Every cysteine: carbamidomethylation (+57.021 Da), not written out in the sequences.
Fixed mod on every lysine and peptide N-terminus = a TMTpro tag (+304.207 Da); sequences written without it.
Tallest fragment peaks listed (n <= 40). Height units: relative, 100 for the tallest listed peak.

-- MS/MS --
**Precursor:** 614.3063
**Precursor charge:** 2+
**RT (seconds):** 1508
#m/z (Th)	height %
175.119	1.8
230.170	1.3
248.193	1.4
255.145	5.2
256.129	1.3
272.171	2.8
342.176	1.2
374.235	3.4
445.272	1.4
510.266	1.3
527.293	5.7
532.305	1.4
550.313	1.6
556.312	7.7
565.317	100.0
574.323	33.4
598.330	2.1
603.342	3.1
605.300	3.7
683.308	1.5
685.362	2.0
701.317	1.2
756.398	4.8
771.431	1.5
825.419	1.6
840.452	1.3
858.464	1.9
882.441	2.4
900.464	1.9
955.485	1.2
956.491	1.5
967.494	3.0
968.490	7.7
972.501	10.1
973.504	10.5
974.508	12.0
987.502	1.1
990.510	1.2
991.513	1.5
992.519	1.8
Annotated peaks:
175.119: y1
272.171: y2
527.293: y5
598.330: y6
685.362: y7
756.398: y8
701.317: b4
255.145: y2-NH3
342.176: y3-NH3
510.266: y5-NH3
445.272: b2-H3PO4
532.305: b3-H3PO4
603.342: b4-H3PO4
683.308: b4-H2O
771.431: b6-H3PO4
858.464: b7-H3PO4
565.317: precursor-H3PO4²⁺
605.300: precursor-H2O²⁺
256.129: int(SAP)
Matches:
1) S(ph)ASAPASPR: 0.99
Chemical formula: C42[13C]7H84N13[15N]2O19P | Calculated monoisotopic mass: 1226.5981 Da | Precursor mass error: -0.0 ppm | Intensity explained: 57% | Cleavages seen: 6 of 8 | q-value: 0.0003 | Precursor neutral mass: 1226.598 Da

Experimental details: Sample from Homo sapiens. Sample details: run type: fraction series; extract: Fe-NTA phosphopeptide enrichment; fraction: 7. The protease used was trypsin. Fragment spectra were generated by HCD and measured on Orbitrap Ascend.